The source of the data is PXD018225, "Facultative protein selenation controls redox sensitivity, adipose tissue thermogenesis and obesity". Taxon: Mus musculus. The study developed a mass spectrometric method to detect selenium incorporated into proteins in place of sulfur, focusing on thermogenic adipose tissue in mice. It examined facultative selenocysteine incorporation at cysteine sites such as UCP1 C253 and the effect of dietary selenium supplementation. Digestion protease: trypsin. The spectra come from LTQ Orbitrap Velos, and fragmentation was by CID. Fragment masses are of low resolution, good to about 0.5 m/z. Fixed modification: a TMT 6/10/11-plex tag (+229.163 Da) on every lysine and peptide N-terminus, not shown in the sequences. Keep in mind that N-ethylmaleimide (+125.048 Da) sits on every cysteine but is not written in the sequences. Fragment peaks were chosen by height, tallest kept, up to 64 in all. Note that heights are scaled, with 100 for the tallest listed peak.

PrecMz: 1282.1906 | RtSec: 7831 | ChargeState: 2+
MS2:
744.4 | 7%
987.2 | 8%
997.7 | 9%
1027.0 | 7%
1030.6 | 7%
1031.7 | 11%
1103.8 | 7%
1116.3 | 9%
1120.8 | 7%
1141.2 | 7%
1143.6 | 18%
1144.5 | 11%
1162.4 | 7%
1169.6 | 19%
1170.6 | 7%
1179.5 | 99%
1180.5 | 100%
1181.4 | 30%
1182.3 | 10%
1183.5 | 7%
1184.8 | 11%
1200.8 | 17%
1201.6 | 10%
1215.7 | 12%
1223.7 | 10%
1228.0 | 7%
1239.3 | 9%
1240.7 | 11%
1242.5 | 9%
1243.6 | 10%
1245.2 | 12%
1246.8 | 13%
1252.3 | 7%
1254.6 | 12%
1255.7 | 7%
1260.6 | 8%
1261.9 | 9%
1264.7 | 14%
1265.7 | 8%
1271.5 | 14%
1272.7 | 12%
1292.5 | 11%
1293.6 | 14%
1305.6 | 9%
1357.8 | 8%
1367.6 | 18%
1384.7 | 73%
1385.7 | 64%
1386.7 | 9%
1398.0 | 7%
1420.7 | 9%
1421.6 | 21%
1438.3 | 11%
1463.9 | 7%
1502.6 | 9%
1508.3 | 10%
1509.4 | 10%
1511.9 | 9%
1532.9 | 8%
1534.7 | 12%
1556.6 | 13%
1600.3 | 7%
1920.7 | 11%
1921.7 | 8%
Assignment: TLSLSGNQLGALPPQLCCLR [strong]
Formula: C109[13C]4H188N29[15N]O33S2 | Theoretical neutral mass: 2562.3501 Da | Error: +6.5 ppm | Intensity explained: 37% | Source protein: Leucine-rich repeat-containing protein 57 (Lrrc57, Q9D1G5) | Measured neutral mass: 2562.367 Da | Order not fixed by the main ion series: T1-Q8, G10-A11, P13-L16, C17-R20
Assignments: 744.4: y4 | 1030.6: b8 | 1143.6: b9 | 1144.5: b9 iso1 | 1162.4: y8-NH3 | 1179.5: y8 | 1254.6: b11-NH3 | 1255.7: b11-NH3 iso1 | 1271.5: b11 | 1272.7: b11 iso1 | 1292.5: y9 | 1384.7: b12 | 1385.7: b12 iso1 | 1420.7: y11 | 1463.9: b13-H2O